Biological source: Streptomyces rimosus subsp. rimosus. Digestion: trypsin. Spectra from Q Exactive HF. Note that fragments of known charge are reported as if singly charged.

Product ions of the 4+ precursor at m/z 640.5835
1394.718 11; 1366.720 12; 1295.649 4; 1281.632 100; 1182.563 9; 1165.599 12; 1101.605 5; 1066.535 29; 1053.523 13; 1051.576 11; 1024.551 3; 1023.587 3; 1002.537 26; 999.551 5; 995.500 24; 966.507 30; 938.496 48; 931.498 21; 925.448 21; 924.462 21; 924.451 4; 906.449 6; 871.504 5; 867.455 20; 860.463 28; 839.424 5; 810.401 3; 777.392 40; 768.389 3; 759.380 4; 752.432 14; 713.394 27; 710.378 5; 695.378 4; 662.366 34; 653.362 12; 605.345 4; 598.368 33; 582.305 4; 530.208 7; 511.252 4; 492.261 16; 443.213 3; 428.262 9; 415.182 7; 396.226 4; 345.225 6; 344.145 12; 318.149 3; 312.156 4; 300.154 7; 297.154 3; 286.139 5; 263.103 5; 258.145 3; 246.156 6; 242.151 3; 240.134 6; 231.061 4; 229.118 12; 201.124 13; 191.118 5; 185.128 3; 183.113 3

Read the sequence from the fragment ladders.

The precursor at m/z 640.5835 with charge 4+ has a neutral mass of 2558.305 Da.

Stepping through the y ions from the C-terminus, beginning from water plus a proton (19.018):
y2 246.156: +227.138 = a mass that would fit A + R, or L/I + N, or Q + V
y3 345.225: +99.069 = V
y4 492.261: +147.036 = M(+15.99)
y5 605.345: +113.084 = L/I
y6 662.366: +57.021 = G
y7 777.392: +115.026 = D
y8 924.462: +147.070 = F
y9 995.500: +71.038 = A
y10 1066.535: +71.035 = A
y11 1165.599: +99.064 = V
End of the y ladder to MH+: 1393.71 = an open gap

b ions: N-terminus first, starting mass one proton (1.007):
b2 229.118: +228.111 = a mass that would fit D + L/I, or E + V, or M + P
b? 653.362: +424.244 = an open gap
b? 752.432: +99.070 = V
b? 867.455: +115.023 = D
b? 938.496: +71.041 = A
b? 1051.576: +113.080 = L/I
b? 1281.632: +230.056 = tentatively D + D
b? 1394.718: +113.086 = L/I

These singly charged ions give only part of the sequence: {228.111}{424.244}VDAL{230.056}LVAAFDGLM(+15.99)V{227.138}. L is written for L/I.

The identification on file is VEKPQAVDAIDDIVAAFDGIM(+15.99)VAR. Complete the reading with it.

VE accounts for the 228.111 gap (calc. 228.111).
KPQA accounts for the 424.244 gap (calc. 424.243).
DD accounts for the 230.056 gap (calc. 230.054).
AR accounts for the 227.138 gap (calc. 227.138).
Peptide mass: 2558.305 Da (calculated).

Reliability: 99%
Peak labels: 1281.63: b12, 938.50: b9, 777.39: y7, 662.37: y6, 598.37: y6-CH4SO, 1066.54: y10, 860.46: y8-CH4SO, 713.39: y7-CH4SO, 1002.54: y10-CH4SO, 995.50: y9, 924.46: y8, 931.50: y9-CH4SO, 867.46: b8, 492.26: y4, 752.43: b7, 1053.52: y20++, 201.12: a2, 344.15: int(IDD), 229.12: b2, 653.36: b6, 1165.60: y11, 1366.72: a13, 1394.72: b13, 1051.58: b10, 428.26: y4-CH4SO, 415.18: int(DAID), 300.15: int(DAI), 345.23: y3, 246.16: y2, 906.45: y8-H2O, 240.13: int(EK-H2O), 1101.61: y11-CH4SO, 286.14: int(AVD), 263.10: int(FD), 511.25: int(PQAVD), 396.23: int(PQAV), 759.38: y7-H2O, 605.35: y5, 231.06: int(DD), 242.15: int(VAA), 1023.59: a10, 297.15: int(PQA), 318.15: int(GIM(+15.99)), 258.15: int(EK), 443.21: int(DDIV), 185.13: int(AI)